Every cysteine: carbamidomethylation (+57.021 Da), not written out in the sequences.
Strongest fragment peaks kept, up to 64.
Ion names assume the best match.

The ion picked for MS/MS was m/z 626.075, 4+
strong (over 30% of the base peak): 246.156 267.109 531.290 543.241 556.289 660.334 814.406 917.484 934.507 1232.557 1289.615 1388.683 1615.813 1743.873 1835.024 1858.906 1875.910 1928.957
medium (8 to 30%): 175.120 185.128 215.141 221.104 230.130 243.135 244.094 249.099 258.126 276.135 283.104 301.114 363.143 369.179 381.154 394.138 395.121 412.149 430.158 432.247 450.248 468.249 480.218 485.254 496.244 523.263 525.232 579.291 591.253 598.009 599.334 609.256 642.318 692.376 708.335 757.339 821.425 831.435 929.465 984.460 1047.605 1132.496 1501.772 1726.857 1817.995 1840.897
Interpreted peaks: {"y1": 175.120, "y5": 523.263, "y11": 1289.615, "y12": 1388.683, "y13": 1501.772, "y14": 1615.813, "y15": 1743.873, "y16^2": 929.465, "y17": 1928.957, "b2": 185.128, "y10-18^2": 579.291, "y15-17": 1726.857, "y16-17": 1840.897, "int(DGA)": 244.094, "int(GAF)": 276.135, "int(DGAG)": 301.114}
Match: ALIGAFANQNLVNFHRPDGAGYR (90%)
Molecular formula: C112H169N35O31
Share of listed intensity explained: 27%
Bonds covered: 10 of 22
Measured neutral mass: 2500.271 Da

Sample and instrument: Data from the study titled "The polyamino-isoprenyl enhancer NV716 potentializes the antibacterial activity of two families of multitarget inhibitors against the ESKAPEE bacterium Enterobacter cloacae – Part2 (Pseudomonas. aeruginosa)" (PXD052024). Organism(s): Pseudomonas aeruginosa BWHPSA046. Sample conditions: strain: PAO1; material: total cell lysate; extract: streptavidin enrichment of desthiobiotin-clicked proteins. Proteins were digested with trypsin. The instrument was Q Exactive Plus. Charge deconvolution was applied to those fragments whose charge was readable.